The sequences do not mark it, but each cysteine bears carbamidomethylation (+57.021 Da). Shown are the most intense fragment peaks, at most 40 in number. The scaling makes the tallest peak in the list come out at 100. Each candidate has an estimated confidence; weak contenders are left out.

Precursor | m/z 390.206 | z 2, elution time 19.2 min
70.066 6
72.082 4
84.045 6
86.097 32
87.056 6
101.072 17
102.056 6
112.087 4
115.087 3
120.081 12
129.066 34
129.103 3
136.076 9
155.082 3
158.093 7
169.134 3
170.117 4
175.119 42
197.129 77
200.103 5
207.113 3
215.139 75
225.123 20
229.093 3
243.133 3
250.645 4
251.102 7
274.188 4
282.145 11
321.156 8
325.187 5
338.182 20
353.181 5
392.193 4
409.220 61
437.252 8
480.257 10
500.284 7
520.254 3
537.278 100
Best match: EIGAAYR
Conf.: 99%
Could also be: none
PTMs: none; Monoisotopic mass: 778.3974 Da; Matched intensity: 75%; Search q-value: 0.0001; Source protein: Polyribonucleotide nucleotidyltransferase (pnp, Q0RDT1); Position in protein: 316-322; Species: Frankia alni; Order not shown by the fragments: E1-I2
Assigned peaks: y1 175.12, y2 338.18, y3 409.22, y4 480.26, y5 537.28, b2 243.13, y1-NH3 158.09, y2-NH3 321.16, y3-NH3 392.19, y5-NH3 520.25, b2-H2O 225.12, b3-H2O 282.15, b4-H2O 353.18, a1 102.06, a2 215.14, internal GA-CO 101.07, internal GA 129.07, internal GAA 200.10, imm. E-H2O 84.05, imm. L/I 86.10, imm. R-NH3 112.09, imm. Y 136.08

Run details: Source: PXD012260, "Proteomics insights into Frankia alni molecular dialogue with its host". Origin (species): Frankia alni ACN14a. Sample details: strain: ACN14a. Digestion enzyme: trypsin. The spectra were recorded on Q Exactive.